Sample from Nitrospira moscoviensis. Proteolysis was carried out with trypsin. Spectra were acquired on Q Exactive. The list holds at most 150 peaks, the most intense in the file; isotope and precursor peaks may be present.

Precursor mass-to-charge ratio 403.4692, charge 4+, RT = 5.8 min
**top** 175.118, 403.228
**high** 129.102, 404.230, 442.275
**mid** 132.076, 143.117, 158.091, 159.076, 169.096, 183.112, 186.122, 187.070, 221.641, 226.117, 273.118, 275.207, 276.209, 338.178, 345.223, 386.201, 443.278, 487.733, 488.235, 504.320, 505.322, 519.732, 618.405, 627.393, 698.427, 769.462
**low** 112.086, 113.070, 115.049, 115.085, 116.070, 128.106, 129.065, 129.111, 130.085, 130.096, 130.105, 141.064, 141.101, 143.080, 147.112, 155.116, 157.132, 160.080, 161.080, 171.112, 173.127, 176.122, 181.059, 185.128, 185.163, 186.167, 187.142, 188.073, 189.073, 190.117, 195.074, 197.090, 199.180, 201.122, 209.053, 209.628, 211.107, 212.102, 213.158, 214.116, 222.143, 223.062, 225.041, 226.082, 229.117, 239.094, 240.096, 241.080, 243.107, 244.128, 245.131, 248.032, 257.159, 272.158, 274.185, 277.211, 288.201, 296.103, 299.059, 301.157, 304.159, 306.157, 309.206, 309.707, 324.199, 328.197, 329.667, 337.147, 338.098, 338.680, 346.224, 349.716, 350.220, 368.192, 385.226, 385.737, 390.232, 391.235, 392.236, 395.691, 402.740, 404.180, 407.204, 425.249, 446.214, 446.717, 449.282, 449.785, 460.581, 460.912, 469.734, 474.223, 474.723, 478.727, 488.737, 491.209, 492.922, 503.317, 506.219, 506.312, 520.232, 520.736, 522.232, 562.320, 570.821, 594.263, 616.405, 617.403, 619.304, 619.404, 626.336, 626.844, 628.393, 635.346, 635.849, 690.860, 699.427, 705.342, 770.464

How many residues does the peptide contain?
The peptide is 15 residues long.

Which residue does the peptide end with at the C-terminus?
Arginine, written R.

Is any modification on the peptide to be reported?
No.

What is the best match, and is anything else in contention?
VNQEENKAAGKPAVR
Confidence: 99%

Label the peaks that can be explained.
R-NH3 immonium 112.086 | R immonium 129.111 | y1-NH3 158.091 | y1 175.118 | y1 isotope 176.122 | a2 186.122 | b2-NH3 197.090 | b2 214.116 | y4^2 221.641 | y4^2 isotope 222.143 | y8^3 257.159 | y2 274.185 | y3-NH3 328.197 | y3 345.223 | y3 isotope 346.224 | y7^2 349.716 | y7^2 isotope 350.220 | y4-NH3 425.249 | y4 442.275 | y4 isotope 443.278 | y9^2 449.282 | y9^2 isotope 449.785 | y11^2 570.821 | y12-H2O^2 626.336 | y6 627.393 | y6 isotope 628.393 | y12^2 635.346 | y12^2 isotope 635.849 | y13-NH3^2 690.860 | y7 698.427 | y7 isotope 699.427 | y8 769.462 | y8 isotope 770.464

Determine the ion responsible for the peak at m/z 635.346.
That peak, m/z 635.346, is y12^2: the last 12 residues (EENKAAGKPAVR), charge 2+.

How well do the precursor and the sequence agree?
That is an error of -3.7 ppm, since the calculated m/z is 403.4707.